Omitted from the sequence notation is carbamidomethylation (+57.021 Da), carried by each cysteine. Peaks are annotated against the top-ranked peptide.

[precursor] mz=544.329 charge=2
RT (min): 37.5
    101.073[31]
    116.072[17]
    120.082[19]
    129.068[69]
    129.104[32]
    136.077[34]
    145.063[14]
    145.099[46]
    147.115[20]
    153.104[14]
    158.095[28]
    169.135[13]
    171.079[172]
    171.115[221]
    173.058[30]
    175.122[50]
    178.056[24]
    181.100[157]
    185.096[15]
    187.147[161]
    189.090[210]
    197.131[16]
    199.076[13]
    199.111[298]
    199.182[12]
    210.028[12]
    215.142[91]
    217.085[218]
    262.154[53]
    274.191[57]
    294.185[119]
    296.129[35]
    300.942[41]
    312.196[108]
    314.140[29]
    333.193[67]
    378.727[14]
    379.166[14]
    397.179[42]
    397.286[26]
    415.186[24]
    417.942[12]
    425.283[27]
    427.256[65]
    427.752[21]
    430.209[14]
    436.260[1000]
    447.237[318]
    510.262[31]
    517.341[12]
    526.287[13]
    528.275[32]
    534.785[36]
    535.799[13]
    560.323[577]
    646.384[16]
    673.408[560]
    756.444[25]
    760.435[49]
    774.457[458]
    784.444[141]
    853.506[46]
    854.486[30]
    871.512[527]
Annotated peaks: 147.12 y1+; 517.34 y4+; 646.38 y5+; 760.44 y6+; 215.14 b2+; 129.10 y1-H2O+; 197.13 b2-H2O+; 187.15 a2+
Top candidate: TLINELKEK, probability 90%
Mods: none | Chemical formula: C48H86N12O16 | Bonds covered: 5 of 8 | Protein: Phosphate acetyltransferase (pta, A0A1D2L2U4) | Organism: Brochothrix thermosphacta | Neutral mass: 1086.643 Da | Residues whose order the peaks leave open: T1-L2, L6-E8

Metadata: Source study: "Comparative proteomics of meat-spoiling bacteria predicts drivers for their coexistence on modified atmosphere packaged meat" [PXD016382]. Conditions of this sample: material: bacterial cells; medium: meat simulation medium; time: exponential growth phase. Peptides were generated by digestion with trypsin. The peptide ions were fragmented by HCD; the mass spectrometer was Q Exactive HF-X.